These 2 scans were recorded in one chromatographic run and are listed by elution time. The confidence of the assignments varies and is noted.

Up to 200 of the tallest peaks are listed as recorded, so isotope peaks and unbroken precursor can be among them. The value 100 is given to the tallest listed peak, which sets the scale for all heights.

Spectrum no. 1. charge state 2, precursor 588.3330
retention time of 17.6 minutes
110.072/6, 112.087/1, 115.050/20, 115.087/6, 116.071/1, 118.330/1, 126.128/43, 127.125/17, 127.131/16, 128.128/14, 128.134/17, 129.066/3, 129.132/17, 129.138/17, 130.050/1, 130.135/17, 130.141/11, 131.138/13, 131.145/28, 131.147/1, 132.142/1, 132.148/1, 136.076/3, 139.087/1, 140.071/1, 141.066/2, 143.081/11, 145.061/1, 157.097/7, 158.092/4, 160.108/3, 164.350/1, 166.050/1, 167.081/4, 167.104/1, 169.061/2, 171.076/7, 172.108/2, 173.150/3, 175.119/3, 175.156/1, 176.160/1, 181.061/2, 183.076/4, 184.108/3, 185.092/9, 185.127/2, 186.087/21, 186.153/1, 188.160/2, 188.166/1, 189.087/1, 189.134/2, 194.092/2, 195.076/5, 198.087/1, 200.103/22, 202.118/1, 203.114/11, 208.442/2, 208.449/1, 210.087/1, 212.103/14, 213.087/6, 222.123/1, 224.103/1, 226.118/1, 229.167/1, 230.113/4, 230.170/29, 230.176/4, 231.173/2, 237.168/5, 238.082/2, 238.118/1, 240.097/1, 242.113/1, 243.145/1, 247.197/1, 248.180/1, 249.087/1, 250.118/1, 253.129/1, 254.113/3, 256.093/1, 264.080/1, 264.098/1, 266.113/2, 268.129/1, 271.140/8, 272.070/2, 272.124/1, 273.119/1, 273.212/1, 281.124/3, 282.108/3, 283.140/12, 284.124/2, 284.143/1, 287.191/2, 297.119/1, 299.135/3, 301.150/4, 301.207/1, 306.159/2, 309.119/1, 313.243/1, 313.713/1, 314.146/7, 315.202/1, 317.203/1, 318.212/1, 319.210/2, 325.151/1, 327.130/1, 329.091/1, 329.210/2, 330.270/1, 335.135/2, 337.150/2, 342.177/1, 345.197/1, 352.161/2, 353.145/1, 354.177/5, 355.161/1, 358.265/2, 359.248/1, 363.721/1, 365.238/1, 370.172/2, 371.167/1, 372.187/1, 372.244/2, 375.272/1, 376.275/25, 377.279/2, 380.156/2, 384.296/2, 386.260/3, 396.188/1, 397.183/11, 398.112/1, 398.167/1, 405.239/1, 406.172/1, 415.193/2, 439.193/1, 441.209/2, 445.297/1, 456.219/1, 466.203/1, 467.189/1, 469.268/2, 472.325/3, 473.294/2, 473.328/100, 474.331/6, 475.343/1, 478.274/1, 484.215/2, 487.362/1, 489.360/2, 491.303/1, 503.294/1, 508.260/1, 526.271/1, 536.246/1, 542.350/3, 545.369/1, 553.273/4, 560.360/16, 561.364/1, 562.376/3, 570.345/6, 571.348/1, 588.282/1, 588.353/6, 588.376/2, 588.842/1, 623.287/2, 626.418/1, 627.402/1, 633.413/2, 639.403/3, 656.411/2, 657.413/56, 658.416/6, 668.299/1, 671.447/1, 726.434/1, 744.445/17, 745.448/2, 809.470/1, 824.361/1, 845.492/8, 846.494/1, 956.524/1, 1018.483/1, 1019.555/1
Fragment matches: -
Candidates: no reliable match

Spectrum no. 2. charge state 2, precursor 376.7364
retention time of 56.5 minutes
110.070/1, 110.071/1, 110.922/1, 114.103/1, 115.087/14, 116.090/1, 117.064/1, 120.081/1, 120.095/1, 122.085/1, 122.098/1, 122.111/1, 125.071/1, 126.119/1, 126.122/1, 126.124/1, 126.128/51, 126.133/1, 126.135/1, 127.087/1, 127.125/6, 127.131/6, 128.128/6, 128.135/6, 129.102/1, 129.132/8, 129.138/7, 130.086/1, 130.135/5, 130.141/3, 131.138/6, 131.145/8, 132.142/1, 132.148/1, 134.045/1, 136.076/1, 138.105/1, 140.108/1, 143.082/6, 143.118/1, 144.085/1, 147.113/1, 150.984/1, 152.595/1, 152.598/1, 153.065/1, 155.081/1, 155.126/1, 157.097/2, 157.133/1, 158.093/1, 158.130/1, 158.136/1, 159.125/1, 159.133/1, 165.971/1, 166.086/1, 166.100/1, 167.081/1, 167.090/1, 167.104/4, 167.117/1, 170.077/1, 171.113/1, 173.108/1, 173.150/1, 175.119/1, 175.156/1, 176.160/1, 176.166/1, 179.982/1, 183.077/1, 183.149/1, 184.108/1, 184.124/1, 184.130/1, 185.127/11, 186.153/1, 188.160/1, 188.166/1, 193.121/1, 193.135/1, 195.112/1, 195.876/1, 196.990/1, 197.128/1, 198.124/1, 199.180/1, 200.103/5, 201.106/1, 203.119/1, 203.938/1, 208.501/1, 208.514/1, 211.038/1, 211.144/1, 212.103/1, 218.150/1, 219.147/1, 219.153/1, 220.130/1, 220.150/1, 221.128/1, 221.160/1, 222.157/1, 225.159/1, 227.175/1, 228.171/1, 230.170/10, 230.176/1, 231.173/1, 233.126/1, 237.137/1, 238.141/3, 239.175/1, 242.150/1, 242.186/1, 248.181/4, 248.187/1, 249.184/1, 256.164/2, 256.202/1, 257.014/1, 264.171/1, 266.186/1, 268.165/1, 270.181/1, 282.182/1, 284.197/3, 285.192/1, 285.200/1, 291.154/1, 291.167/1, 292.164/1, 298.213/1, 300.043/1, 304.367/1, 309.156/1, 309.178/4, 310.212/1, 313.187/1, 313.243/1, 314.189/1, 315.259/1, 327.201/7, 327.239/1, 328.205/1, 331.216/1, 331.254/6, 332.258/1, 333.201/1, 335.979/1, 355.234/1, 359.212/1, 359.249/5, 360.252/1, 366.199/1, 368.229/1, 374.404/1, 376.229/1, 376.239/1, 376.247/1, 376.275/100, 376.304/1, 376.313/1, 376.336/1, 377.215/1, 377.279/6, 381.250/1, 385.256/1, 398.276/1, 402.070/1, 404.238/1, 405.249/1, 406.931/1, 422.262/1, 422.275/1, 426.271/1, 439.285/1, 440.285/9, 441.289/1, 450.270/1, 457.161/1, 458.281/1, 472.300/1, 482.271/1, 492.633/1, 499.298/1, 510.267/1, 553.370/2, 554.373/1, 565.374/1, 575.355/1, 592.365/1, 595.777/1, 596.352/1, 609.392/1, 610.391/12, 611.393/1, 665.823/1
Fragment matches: -
Candidates: unassigned

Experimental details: Biological source: Homo sapiens. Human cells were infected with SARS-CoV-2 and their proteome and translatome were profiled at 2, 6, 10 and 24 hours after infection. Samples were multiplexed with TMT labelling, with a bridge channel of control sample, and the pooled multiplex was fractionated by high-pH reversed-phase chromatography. The sample: run type: fraction series; material: cells; fraction: 2. Proteolytic enzyme: trypsin. How were the spectra acquired? On Q Exactive HF, using HCD.